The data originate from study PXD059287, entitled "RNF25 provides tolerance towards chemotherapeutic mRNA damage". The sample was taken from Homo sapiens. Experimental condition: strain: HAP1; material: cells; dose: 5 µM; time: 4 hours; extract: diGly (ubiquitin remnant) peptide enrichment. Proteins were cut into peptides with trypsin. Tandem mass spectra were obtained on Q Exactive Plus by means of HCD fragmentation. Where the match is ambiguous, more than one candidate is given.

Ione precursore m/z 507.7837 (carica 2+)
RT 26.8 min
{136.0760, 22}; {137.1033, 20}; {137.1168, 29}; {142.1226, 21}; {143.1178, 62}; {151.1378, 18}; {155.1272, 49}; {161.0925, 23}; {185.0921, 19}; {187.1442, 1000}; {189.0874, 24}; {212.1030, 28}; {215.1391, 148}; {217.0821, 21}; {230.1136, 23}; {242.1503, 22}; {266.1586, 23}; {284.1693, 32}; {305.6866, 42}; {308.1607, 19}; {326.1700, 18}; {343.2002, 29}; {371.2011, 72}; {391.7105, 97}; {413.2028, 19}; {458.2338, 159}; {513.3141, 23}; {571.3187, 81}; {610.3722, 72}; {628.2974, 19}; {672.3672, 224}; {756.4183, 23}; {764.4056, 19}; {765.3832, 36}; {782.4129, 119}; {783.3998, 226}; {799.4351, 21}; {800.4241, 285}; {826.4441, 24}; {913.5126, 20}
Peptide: TLQTLSSEK(+8.01)
Probability: 99%
PTMs: a heavy SILAC label on K9; Chemical formula: C36[13C]6H75N9[15N]2O17; Theoretical neutral mass: 1013.5484 Da; Intensity explained: 85%; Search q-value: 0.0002; Organism: Homo sapiens; Precursor neutral mass: 1013.553 Da
Interpreted peaks:
{136.0760, 22} <n/a>; {137.1033, 20} <n/a>; {137.1168, 29} <y(1)-H2O>; {142.1226, 21} <n/a>; {143.1178, 62} <n/a>; {151.1378, 18} <n/a>; {155.1272, 49} <y(1)>; {161.0925, 23} <n/a>; {185.0921, 19} <n/a>; {187.1442, 1000} <a(2)>; {189.0874, 24} <int. SE-CO>; {212.1030, 28} <int. QT-H2O>; {215.1391, 148} <b(2)>; {217.0821, 21} <int. SE>; {230.1136, 23} <int. QT>; {242.1503, 22} <int. LQ>; {266.1586, 23} <y(2)-H2O>; {284.1693, 32} <y(2)>; {305.6866, 42} <n/a>; {308.1607, 19} <n/a>; {326.1700, 18} <b(3)-NH3>; {343.2002, 29} <b(3)>; {371.2011, 72} <y(3)>; {391.7105, 97} <y(7)-H2O++>; {413.2028, 19} <n/a>; {458.2338, 159} <y(4)>; {513.3141, 23} <n/a>; {571.3187, 81} <y(5)>; {610.3722, 72} <n/a>; {628.2974, 19} <n/a>; {672.3672, 224} <y(6)>; {756.4183, 23} <n/a>; {764.4056, 19} <n/a>; {765.3832, 36} <n/a>; {782.4129, 119} <y(7)-H2O>; {783.3998, 226} <y(7)-NH3>; {799.4351, 21} <n/a>; {800.4241, 285} <y(7)>; {826.4441, 24} <n/a>; {913.5126, 20} <y(8)>